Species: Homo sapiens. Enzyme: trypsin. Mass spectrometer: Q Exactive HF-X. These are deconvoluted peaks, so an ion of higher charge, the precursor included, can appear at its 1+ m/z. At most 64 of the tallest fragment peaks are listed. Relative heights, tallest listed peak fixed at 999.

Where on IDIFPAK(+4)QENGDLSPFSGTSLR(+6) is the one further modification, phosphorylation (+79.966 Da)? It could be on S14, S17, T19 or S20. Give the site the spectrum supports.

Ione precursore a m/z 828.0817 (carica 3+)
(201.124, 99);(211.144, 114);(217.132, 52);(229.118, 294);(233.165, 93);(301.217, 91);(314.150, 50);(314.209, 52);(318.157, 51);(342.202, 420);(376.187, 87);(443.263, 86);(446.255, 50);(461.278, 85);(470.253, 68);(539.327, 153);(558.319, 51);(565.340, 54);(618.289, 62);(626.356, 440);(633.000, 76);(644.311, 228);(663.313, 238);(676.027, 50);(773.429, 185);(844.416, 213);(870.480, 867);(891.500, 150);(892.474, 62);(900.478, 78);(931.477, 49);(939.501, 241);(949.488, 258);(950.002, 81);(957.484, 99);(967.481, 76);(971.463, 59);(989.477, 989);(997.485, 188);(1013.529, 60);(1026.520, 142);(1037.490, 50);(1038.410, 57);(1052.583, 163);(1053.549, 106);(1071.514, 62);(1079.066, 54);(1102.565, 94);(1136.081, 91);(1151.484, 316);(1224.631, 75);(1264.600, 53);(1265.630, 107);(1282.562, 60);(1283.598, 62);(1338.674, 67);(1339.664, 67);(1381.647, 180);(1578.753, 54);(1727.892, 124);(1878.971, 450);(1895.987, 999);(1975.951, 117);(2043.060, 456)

The location is S14: IDIFPAK(+4)QENGDLS(ph)PFSGTSLR(+6). Fits S14, not S17: y6 at 626.356, y7 at 773.429 and y8 at 870.480. y6 at 626.356, y7 at 773.429 and y8 at 870.480 can be matched with the modification on S14, but not with it on T19. The ions y6 at 626.356, y7 at 773.429 and y8 at 870.480 fit S14 and not S20.

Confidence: 99%
Fragment ions: 539.327 (y5) | 626.356 (y6) | 773.429 (y7) | 870.480 (y8) | 1037.490 (y9) | 997.485 (y18^2) | 229.118 (b2) | 342.202 (b3) | 939.501 (y9-98) | 470.253 (y9-98^2) | 1052.583 (y10-98) | 1224.631 (y12-98) | 1338.674 (y13-98) | 1727.892 (y16-98) | 1895.987 (y18-98) | 1975.951 (y18-18) | 2043.060 (y19-98) | 1136.081 (y21-98^2) | 1102.565 (b21-98^2) | 201.124 (a2) | 314.209 (a3) | 301.217 (int PAK(+4)) | 376.187 (int DIF) | 558.319 (int PAK(+4)QE)